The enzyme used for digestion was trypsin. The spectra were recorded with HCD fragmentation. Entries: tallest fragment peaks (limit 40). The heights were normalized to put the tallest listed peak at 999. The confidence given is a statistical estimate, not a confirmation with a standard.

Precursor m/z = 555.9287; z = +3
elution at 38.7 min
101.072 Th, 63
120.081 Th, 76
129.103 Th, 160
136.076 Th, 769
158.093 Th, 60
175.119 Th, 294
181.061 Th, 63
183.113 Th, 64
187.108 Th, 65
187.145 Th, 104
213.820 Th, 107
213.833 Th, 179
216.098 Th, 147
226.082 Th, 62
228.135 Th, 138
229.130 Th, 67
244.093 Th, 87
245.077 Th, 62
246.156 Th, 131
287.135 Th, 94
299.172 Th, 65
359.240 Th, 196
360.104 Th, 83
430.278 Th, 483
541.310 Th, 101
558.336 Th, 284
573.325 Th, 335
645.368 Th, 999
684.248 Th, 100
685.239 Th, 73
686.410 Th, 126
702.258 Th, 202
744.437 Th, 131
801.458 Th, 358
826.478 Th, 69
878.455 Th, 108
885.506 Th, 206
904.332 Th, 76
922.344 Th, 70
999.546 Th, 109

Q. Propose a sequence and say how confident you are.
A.
- QDVDDEYGVSQALAR	99%

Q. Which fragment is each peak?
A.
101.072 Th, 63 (a1)
120.081 Th, 76 (none)
129.103 Th, 160 (none)
136.076 Th, 769 (Y immonium)
158.093 Th, 60 (y1-17)
175.119 Th, 294 (y1)
181.061 Th, 63 (none)
183.113 Th, 64 (none)
187.108 Th, 65 (int(VS))
187.145 Th, 104 (none)
213.820 Th, 107 (none)
213.833 Th, 179 (none)
216.098 Th, 147 (a2)
226.082 Th, 62 (b2-18)
228.135 Th, 138 (none)
229.130 Th, 67 (y2-17)
244.093 Th, 87 (b2)
245.077 Th, 62 (int(DE))
246.156 Th, 131 (y2)
287.135 Th, 94 (int(SQA))
299.172 Th, 65 (none)
359.240 Th, 196 (y3)
360.104 Th, 83 (int(DDE))
430.278 Th, 483 (y4)
541.310 Th, 101 (y5-17)
558.336 Th, 284 (y5)
573.325 Th, 335 (none)
645.368 Th, 999 (y6)
684.248 Th, 100 (b6-18)
685.239 Th, 73 (none)
686.410 Th, 126 (none)
702.258 Th, 202 (b6)
744.437 Th, 131 (y7)
801.458 Th, 358 (y8)
826.478 Th, 69 (none)
878.455 Th, 108 (none)
885.506 Th, 206 (none)
904.332 Th, 76 (b8-18)
922.344 Th, 70 (b8)
999.546 Th, 109 (none)
Looks chimeric with: INAQLPLTDK (2+), giving 228.135 is b2, 299.172 is b3, 573.325 is y5, 686.410 is y6, 885.506 is y8, 999.546 is y9